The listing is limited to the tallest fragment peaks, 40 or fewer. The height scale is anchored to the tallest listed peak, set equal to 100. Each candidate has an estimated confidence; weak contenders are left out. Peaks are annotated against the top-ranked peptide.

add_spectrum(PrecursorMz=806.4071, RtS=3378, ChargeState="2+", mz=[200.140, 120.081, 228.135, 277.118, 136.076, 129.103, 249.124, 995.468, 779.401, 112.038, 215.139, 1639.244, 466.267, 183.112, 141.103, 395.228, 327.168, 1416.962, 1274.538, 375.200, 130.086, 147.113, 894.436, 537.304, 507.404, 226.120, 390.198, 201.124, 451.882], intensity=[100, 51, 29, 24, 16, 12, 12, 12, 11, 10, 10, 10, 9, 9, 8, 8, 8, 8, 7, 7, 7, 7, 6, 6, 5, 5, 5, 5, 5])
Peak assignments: 120.08 immonium F | 129.10 y1-H2O | 130.09 y1-NH3 | 147.11 y1 | 200.14 a2 | 215.14 internal LT | 228.14 b2 | 249.12 internal TF | 277.12 internal FE | 375.20 b3 | 395.23 y3 | 466.27 y4 | 537.30 y5 | 779.40 y8 | 894.44 y9 | 995.47 y10
Likeliest peptide: NIFELTDAGNAATFK
Confidence: near certain
Share of listed intensity explained: 76%; Cleavages seen: 9 of 14; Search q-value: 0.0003; Source protein: Replicative DNA helicase (dnaB, S6A5B0); Protein positions: 154-168

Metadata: Experimental condition: organism: Treponema pedis; material: cell pellet. Proteins were subjected to digestion with trypsin. These spectra were measured on Q Exactive.